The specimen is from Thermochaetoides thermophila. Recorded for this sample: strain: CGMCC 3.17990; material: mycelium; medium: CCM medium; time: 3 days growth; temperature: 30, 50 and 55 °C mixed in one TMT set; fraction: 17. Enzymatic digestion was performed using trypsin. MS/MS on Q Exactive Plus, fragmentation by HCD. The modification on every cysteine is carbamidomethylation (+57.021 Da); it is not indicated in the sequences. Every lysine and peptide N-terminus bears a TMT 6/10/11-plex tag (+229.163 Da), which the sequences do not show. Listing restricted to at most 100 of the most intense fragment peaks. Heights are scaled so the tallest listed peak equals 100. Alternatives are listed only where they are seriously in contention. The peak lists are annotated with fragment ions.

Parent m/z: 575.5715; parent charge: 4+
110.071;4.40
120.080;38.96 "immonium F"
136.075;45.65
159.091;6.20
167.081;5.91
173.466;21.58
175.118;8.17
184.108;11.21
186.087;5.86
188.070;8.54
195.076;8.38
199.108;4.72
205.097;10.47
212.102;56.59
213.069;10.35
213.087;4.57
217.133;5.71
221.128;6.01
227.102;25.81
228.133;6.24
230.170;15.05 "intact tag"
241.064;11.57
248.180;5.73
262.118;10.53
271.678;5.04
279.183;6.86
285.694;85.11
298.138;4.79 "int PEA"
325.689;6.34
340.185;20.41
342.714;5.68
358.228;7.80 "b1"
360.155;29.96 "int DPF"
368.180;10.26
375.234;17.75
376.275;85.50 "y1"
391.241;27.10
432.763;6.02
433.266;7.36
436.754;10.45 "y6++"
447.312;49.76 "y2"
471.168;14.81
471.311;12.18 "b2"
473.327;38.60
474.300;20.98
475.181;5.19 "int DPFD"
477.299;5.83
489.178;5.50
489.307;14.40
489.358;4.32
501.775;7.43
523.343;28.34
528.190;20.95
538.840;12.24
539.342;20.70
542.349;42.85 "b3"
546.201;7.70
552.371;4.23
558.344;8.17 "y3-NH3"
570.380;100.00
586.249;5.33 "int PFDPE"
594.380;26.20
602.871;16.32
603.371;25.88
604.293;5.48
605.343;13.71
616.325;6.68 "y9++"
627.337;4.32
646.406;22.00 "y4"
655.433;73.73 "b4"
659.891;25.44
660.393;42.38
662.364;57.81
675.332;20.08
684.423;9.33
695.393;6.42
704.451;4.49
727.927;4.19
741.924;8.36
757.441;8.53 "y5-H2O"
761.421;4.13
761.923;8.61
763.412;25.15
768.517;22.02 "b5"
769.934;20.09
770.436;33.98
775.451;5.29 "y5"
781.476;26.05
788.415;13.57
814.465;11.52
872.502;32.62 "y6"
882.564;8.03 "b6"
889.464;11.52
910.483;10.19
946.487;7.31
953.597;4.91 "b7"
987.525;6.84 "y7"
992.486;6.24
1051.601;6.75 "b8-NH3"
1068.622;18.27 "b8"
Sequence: QIALLNADPFDPEAQAK
Match confidence: 0.99
Next best: none close
Elemental formula: C98[13C]8H169N23[15N]2O31
Calculated monoisotopic mass: 2298.2625 Da
Precursor error: -2.5 ppm
Explained intensity: 30%
Protein: DNA damage-inducible protein 1 (CTHT_0029630, G0S8E8)
Location: 251-267
Precursor neutral mass: 2298.257 Da
Stretches of unproven order: P9-F10, A14-Q15